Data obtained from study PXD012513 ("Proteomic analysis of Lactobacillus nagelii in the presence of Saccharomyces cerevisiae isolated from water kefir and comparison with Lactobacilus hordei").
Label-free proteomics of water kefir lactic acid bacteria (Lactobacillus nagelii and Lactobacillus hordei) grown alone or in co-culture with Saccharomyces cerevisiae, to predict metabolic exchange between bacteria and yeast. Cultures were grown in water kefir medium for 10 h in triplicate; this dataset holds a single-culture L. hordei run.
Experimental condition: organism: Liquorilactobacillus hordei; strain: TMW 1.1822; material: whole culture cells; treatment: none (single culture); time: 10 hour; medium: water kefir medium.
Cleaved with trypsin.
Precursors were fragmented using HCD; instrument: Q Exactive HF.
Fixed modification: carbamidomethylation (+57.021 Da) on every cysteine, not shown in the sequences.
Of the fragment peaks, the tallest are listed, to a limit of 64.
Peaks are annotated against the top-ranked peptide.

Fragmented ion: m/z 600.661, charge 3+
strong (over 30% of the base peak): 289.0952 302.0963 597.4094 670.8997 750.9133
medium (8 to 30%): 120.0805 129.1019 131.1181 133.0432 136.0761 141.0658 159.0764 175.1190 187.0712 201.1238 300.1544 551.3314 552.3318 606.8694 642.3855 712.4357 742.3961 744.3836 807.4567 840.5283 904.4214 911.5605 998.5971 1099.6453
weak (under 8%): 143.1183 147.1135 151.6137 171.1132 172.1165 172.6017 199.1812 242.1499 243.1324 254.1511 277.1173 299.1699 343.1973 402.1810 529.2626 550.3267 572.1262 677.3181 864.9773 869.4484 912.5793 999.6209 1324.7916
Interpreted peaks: 175.1190 -> y1 +R; 597.4094 -> y5; 712.4357 -> y6 +D; 840.5283 -> y7 +K; 911.5605 -> y8 +A; 998.5971 -> y9 +S; 1099.6453 -> y10 +T; 550.3267 -> y10(2+); 606.8694 -> y11(2+) +L; 642.3855 -> y12(2+) +A; 670.8997 -> y13(2+) +G; 750.9133 -> y14(2+) +C; 807.4567 -> y15(2+) +I; 864.9773 -> y16(2+) +D; 187.0712 -> b2 +AD; 300.1544 -> b3 +I; 742.3961 -> y14-17(2+); 159.0764 -> a2; 242.1499 -> internal GAL; 289.0952 -> internal CGA; 343.1973 -> internal GALT; 402.1810 -> internal ICGA; 133.0432 -> Imm-C(cam)
Top hit: ADICGALTSAKDPVILR
Assignment confidence: 0.99
Modified residues: only the fixed ones | Elemental formula: C77H134N22O25S | Explained intensity: 68% | Cleavages seen: 13 of 16 | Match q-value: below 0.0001 | Protein match: Aminopeptidase (BSQ49_00620, A0A3S6QR89) | Residues: 706-722 | Precursor neutral mass: 1798.961 Da | Stretches of unproven order: P13-L16